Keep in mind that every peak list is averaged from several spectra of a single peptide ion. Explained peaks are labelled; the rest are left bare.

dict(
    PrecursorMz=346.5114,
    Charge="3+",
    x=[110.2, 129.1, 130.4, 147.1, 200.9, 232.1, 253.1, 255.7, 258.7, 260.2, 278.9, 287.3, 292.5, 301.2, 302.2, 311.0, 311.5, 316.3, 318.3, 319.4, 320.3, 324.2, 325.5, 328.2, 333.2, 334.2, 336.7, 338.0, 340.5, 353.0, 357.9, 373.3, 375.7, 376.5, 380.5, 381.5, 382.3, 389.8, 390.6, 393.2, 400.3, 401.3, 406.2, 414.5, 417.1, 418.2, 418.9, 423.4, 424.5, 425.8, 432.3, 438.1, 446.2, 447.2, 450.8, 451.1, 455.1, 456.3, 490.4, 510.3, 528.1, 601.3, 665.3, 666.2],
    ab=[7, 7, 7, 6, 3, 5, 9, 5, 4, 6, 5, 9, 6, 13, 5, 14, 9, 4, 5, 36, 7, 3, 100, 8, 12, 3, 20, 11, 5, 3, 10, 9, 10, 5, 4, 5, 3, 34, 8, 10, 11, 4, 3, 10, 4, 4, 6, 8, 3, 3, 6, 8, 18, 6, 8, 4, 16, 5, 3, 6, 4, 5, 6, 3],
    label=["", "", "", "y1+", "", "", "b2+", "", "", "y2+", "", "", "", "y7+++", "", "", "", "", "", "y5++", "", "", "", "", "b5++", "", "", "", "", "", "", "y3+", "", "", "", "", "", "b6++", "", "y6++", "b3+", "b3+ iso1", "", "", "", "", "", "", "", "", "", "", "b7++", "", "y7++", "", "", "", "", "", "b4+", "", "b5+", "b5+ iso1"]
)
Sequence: HDM(ox)QHLLK [near certain]
Elemental formula: C44H72N14O13S
Calculated monoisotopic mass: 1036.5124 Da
From protein: UPF0227 protein YcfP (ycfP, P0A8E1)
Organism: Escherichia coli
Stretches of unproven order: none

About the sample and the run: Sampled organism(s): Escherichia coli. Fragmentation was done with CID. Fragments were measured at unit resolution, so match them within 0.5 m/z.